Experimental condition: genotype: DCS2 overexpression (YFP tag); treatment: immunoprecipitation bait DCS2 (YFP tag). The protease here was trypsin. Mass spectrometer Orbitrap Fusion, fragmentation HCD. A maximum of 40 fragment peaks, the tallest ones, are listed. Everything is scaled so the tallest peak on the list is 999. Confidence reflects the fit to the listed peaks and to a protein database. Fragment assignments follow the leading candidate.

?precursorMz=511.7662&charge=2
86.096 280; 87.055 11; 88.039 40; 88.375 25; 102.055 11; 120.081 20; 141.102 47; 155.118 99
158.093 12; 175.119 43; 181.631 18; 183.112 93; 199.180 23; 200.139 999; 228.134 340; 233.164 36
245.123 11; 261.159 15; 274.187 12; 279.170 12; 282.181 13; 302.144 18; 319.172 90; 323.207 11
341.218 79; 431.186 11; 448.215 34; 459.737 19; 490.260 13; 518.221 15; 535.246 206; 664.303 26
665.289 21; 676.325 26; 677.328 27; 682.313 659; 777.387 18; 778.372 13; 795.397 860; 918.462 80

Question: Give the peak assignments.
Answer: {"y1 +R": 175.119, "y3 +GS": 319.172, "y4 +E": 448.215, "y5 +S": 535.246, "y6 +F": 682.313, "y7 +I": 795.397, "b2 +NI": 228.134, "b3 +I": 341.218, "y1-NH3": 158.093, "y2-NH3": 245.123, "y3-NH3": 302.144, "y4-NH3": 431.186, "y5-NH3": 518.221, "y6-H2O": 664.303, "y6-NH3": 665.289, "y7-H2O": 777.387, "y7-NH3": 778.372, "b3-H2O": 323.207, "a1": 87.055, "a2": 200.139, "internal IF-CO": 233.164, "internal IF": 261.159, "imm. L/I": 86.096, "imm. E": 102.055, "imm. F": 120.081}

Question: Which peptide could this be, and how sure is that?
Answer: NIIFSEGSR (almost certain)

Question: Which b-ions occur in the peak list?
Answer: b2 and b3.

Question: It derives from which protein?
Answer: Serine/threonine-protein kinase STN7, chloroplastic (STN7, Q9S713), residues 284 to 292 (other genes whose proteins hold it: 1).